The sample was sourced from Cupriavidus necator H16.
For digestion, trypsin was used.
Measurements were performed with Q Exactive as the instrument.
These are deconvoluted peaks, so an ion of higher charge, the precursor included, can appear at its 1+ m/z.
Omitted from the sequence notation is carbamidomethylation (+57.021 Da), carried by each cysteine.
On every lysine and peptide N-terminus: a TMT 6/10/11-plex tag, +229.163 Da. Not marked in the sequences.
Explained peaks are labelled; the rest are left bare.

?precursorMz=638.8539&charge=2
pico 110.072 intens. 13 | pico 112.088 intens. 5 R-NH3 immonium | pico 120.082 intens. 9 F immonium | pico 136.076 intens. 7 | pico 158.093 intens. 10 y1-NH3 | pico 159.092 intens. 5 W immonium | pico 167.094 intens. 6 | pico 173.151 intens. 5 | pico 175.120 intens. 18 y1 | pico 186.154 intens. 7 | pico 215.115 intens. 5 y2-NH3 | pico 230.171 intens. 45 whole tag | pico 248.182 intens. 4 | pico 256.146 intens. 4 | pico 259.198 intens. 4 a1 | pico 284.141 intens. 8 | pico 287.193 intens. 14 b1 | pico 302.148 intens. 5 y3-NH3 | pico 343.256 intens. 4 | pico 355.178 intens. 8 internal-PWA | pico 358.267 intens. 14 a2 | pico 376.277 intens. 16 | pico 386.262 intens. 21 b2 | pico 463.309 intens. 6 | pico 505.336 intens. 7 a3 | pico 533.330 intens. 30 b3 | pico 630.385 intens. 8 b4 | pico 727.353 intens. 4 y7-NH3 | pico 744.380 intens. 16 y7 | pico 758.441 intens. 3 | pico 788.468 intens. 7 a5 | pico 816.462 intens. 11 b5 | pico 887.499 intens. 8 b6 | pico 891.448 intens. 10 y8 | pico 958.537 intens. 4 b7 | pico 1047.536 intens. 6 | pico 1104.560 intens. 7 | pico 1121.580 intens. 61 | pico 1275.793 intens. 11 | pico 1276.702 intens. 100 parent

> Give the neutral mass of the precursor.
Evaluating 2 × (m/z − 1.00728) gives 1275.693 Da.

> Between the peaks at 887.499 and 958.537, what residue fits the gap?
With a residue mass of 71.037, alanine (A) matches the gap of 71.038.

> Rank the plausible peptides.
* GVFPWAASGR [0.99]

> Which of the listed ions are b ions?
b1, b2, b3, b4, b5, b6 and b7.

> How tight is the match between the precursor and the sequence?
Theoretical m/z 638.8536; mass error +0.4 ppm.

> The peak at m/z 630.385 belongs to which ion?
The peak at m/z 630.385 belongs to b4, i.e. the first 4 residues (GVFP), charge 1+.